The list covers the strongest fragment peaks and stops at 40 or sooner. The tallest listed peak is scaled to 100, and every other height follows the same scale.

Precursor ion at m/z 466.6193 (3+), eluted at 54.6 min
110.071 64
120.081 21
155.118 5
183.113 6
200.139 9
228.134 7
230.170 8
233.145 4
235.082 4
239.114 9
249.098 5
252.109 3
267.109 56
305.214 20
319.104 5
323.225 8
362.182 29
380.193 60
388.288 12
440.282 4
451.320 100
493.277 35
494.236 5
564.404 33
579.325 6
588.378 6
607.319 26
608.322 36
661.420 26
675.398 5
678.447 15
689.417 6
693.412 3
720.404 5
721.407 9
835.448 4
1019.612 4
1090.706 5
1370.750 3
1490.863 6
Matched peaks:
y1 +K[TMTpro] 451.320
y2 +L 564.404
y3 +N 678.447
b2 +HE 267.109
b3 +I 380.193
b4 +I 493.277
b5 +N 607.319
b6 +I 720.404
y3-NH3 661.420
b2-H2O 249.098
b3-H2O 362.182
a2 239.114
a5 579.325
internal-IN-CO 200.139
internal-IN 228.134
imm. H 110.071
intact tag 305.214
ID: HEIININLK[TMTpro], probability 99%
Molecular formula: C57[13C]7H109N15[15N]2O17
Calculated mass: 1396.8363 Da
Precursor neutral mass: 1396.836 Da
Residues whose order the peaks leave open: H1-E2

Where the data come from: In terms of species, the sample is from Rattus norvegicus. The sample: material: hippocampus; time: young adult (8 weeks old at start); tmt mix: ethanol gavage and water gavage rats; fraction: 24. Proteolysis: trypsin. Instrument used: Q Exactive HF.